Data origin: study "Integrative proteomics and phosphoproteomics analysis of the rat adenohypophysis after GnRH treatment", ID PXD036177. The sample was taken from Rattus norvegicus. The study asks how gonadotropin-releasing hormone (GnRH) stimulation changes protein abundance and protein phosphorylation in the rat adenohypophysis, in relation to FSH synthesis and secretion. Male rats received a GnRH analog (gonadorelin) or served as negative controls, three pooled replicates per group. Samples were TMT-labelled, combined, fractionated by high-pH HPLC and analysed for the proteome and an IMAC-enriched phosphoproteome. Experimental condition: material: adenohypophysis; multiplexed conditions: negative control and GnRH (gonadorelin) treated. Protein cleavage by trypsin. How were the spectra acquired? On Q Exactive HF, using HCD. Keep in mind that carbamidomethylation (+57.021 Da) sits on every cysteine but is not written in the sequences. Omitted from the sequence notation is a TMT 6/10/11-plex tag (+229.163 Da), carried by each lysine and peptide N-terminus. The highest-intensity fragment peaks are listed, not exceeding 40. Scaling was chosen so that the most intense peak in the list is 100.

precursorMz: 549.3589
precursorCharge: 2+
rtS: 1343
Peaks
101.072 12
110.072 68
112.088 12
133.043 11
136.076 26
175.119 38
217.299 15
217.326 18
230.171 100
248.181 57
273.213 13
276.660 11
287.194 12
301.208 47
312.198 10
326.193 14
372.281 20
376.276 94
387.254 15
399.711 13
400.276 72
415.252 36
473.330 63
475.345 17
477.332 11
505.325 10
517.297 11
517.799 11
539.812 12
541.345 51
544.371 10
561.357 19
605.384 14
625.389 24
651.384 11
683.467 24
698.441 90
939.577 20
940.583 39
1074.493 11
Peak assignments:
| m/z | ion |
|---|---|
| 376.276 | y1 +K |
| 473.330 | y2 +P |
| 301.208 | b1 +A |
| 625.389 | b5 |
| 273.213 | a1 |
| 230.171 | tag ion |
First choice: AGLGPPK
Confidence: 55%
Lower-ranked matches: AGGLPPK (25%); AGGIPLLAR selected as M+1 (10%)